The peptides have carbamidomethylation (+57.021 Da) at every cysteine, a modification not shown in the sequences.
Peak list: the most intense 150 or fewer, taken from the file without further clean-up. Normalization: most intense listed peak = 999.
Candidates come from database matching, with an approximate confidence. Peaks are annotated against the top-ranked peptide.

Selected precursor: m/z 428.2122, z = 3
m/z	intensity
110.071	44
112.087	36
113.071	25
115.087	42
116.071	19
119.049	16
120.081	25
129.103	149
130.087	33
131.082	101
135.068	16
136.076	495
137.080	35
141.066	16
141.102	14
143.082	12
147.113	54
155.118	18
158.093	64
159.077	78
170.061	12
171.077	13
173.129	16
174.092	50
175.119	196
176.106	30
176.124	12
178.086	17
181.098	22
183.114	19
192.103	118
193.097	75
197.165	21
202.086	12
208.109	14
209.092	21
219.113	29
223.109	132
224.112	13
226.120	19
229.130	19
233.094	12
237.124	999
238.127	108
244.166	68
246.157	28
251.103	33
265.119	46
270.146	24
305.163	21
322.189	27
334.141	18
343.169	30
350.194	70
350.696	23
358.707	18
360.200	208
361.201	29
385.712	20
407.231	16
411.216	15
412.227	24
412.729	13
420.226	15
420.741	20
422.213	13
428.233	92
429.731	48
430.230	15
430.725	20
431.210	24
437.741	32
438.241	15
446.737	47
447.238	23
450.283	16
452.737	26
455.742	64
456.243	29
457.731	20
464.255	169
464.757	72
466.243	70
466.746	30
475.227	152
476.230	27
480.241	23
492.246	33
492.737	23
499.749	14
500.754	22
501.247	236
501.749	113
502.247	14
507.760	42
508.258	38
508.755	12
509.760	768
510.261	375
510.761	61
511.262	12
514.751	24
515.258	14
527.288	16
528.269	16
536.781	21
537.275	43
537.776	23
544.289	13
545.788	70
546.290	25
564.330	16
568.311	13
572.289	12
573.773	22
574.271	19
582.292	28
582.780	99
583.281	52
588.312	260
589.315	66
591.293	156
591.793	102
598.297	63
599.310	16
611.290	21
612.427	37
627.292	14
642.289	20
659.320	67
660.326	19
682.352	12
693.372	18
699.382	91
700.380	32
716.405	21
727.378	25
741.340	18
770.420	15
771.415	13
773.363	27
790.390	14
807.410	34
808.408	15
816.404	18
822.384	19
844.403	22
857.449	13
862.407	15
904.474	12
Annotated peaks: y(1) 175.12, y(2) 322.19, y(3) 450.28, y(4) 564.33, y(5) 693.37, y(6) 807.41, y(7) 904.47, y(7)^2 452.74, y(9)^2 598.30, b(2) 251.10, y(1)-NH3 158.09, y(2)-NH3 305.16, y(6)-NH3 790.39, y(8)-H2O^2 507.76, b(2)-H2O 233.09, a(2) 223.11, precursor-H2O^3 422.21, immonium R-NH3 112.09, immonium F 120.08, immonium Y 136.08, immonium Y isotope 137.08, y(1) isotope 176.12, a(2) isotope 224.11, y(8)-H2O^2 isotope 508.26, y(8)-H2O^2 2nd isotope 508.76, y(6) isotope 808.41
First choice: SYQPNENKFR
Certainty: very strong
Next best: none
Modifications: none
Elemental formula: C56H83N17O18
Monoisotopic mass: 1281.6102 Da
Matched intensity: 16%
Backbone bonds with an ion: 9 of 9
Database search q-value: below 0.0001
Source protein: Protein FAM83B (FAM83B, Q5T0W9)
Protein positions: 988-997

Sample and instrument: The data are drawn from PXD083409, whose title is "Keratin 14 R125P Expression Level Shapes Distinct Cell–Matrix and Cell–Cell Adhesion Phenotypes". The sample analysed here came from Homo sapiens. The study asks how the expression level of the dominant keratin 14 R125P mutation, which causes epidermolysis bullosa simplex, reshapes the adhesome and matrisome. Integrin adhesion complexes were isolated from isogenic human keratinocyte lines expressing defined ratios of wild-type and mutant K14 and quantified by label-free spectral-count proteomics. The sample: material: integrin adhesion complexes from keratinocytes; time: 72 h culture; extract: DTBP-crosslinked integrin adhesion complex isolation, in-gel trypsin digestion. Proteins were cut into peptides with trypsin. Analysis was carried out on Q Exactive HF.